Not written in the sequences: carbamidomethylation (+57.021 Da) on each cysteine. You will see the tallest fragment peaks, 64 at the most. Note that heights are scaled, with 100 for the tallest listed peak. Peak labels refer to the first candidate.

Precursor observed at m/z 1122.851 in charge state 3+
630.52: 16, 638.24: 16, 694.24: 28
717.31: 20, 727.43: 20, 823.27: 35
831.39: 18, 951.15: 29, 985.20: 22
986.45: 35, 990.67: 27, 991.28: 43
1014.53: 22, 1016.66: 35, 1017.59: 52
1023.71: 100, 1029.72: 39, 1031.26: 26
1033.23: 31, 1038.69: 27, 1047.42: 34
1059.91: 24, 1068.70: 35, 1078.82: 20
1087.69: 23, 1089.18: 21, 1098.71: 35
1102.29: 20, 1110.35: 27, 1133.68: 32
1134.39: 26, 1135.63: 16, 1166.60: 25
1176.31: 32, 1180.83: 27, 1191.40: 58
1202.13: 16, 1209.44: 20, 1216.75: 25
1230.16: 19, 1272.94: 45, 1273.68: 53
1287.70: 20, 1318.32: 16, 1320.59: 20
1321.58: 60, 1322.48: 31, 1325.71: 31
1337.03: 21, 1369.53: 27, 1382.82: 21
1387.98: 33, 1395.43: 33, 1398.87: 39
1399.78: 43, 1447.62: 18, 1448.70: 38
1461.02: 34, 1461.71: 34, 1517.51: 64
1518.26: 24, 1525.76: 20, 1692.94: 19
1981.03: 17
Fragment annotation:
630.52  y6
694.24  b7 or y14^2
717.31  y7
823.27  b8
986.45  b9
991.28  b18^2
1014.53  y20-18^2
1016.66  y10
1023.71  y20^2
1038.69  b19-18^2
1047.42  b19^2
1087.69  y11
1176.31  b22^2
1191.40  y23^2
1216.75  y12
1272.94  y24^2
1273.68  y13
1321.58  b12
1322.48  b12 isotope
1325.71  b25^2
1337.03  y25^2
1369.53  b26^2
1447.62  y27^2
1461.02  b28^2
1517.51  b29^2
Plausible peptides:
#1 SSDLAGYEYYGDPSACMIIGEAGEISALLDAK | very likely
PTMs: only the fixed ones
Theoretical neutral mass: 3365.5319 Da
Share of listed intensity explained: 47%
Bond coverage: 14 of 31
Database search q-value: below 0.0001
Protein: 2,3,4,5-tetrahydropyridine-2,6-dicarboxylate N-acetyltransferase (dapH, A0AAC9QU90)
Precursor neutral mass: 3365.531 Da
Order not shown by the fragments: S1-A5, G6-Y7, Y10-D12, P13-I18, G23-I25, A27-L28, D30-K32

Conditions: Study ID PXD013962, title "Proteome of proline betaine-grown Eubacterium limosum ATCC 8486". This sample is of Eubacterium limosum origin. Conditions of this sample: strain: ATCC 8486; material: cells; medium: defined medium with 50 mM proline betaine; treatment: growth substrate proline betaine. Digest: trypsin. Recorded on Orbitrap Fusion. Fragments were measured at unit resolution, so match them within 0.5 m/z.